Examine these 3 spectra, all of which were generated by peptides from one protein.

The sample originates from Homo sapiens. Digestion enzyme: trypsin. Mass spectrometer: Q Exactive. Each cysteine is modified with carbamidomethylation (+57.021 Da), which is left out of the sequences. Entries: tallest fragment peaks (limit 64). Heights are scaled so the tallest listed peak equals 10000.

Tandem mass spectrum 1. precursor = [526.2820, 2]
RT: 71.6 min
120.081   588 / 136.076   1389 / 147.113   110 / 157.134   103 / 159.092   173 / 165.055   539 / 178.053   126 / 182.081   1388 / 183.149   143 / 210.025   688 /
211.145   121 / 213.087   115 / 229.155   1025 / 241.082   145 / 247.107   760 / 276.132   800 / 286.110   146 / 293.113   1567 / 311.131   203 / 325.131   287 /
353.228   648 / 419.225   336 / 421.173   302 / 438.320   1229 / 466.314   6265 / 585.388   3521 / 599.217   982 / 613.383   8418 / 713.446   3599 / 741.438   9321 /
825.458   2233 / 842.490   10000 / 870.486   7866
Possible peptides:
1) RPVLFQEY (confidence 0.99)
Assignments:
120.081   588 <F immonium> / 136.076   1389 <Y immonium> / 147.113   110 <none> / 157.134   103 <none> / 159.092   173 <none> / 165.055   539 <none> / 178.053   126 <none> / 182.081   1388 <y1> / 183.149   143 <none> / 210.025   688 <none> /
211.145   121 <none> / 213.087   115 <none> / 229.155   1025 <none> / 241.082   145 <none> / 247.107   760 <none> / 276.132   800 <int(FQ)> / 286.110   146 <none> / 293.113   1567 <y2-H2O> / 311.131   203 <none> / 325.131   287 <none> /
353.228   648 <b3> / 419.225   336 <none> / 421.173   302 <y3-H2O> / 438.320   1229 <a4> / 466.314   6265 <b4> / 585.388   3521 <a5> / 599.217   982 <none> / 613.383   8418 <b5> / 713.446   3599 <a6> / 741.438   9321 <b6> /
825.458   2233 <none> / 842.490   10000 <a7> / 870.486   7866 <b7>

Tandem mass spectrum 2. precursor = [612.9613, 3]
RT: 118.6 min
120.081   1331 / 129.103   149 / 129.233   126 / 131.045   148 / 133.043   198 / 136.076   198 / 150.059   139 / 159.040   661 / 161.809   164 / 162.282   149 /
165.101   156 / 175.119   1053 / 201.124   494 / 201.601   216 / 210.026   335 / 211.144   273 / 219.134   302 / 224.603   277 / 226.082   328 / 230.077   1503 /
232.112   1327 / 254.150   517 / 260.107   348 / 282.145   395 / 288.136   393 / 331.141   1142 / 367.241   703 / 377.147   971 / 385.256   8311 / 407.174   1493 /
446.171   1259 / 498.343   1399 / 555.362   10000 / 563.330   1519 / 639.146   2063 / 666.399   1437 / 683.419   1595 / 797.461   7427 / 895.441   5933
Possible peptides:
1) (+43.01)-DAFCVFEQNQGLPLR (confidence 0.85)
Assignments:
120.081   1331 <F immonium> / 129.103   149 <none> / 129.233   126 <none> / 131.045   148 <a1> / 133.043   198 <C(cam) immonium> / 136.076   198 <none> / 150.059   139 <none> / 159.040   661 <b1> / 161.809   164 <none> / 162.282   149 <none> /
165.101   156 <none> / 175.119   1053 <y1> / 201.124   494 <none> / 201.601   216 <none> / 210.026   335 <none> / 211.144   273 <int(LP)> / 219.134   302 <none> / 224.603   277 <none> / 226.082   328 <none> / 230.077   1503 <b2> /
232.112   1327 <int(CV-CO)> / 254.150   517 <none> / 260.107   348 <int(CV)> / 282.145   395 <none> / 288.136   393 <none> / 331.141   1142 <none> / 367.241   703 <none> / 377.147   971 <b3> / 385.256   8311 <y3> / 407.174   1493 <int(FCV)> /
446.171   1259 <none> / 498.343   1399 <y4> / 555.362   10000 <y5> / 563.330   1519 <none> / 639.146   2063 <none> / 666.399   1437 <y6-NH3> / 683.419   1595 <y6> / 797.461   7427 <y7> / 895.441   5933 <none>

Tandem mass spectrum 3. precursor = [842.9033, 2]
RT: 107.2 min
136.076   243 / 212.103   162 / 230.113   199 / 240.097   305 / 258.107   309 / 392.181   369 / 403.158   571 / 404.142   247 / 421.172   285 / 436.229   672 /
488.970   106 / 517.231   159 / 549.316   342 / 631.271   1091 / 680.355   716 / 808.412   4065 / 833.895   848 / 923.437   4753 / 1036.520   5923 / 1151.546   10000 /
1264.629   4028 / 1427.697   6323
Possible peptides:
1) QEYLDIDQMIFNR (confidence 0.99)
Assignments:
136.076   243 <Y immonium> / 212.103   162 <none> / 230.113   199 <a2> / 240.097   305 <b2-H2O> / 258.107   309 <b2> / 392.181   369 <int(YLD)> / 403.158   571 <b3-H2O> / 404.142   247 <b3-NH3> / 421.172   285 <b3> / 436.229   672 <y3> /
488.970   106 <none> / 517.231   159 <b4-NH3> / 549.316   342 <y4> / 631.271   1091 <b5-H2O> / 680.355   716 <y5> / 808.412   4065 <y6> / 833.895   848 <precursor-H2O++> / 923.437   4753 <y7> / 1036.520   5923 <y8> / 1151.546   10000 <y9> /
1264.629   4028 <y10> / 1427.697   6323 <y11>

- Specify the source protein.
  Amine oxidase [copper-containing] 3 (AOC3, Q16853).

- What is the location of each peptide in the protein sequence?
  RPVLFQEY (169-176), QEYLDIDQMIFNR (174-186), DAFCVFEQNQGLPLR (427-441).

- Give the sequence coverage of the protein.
  Covered residues: 33/763 (4%).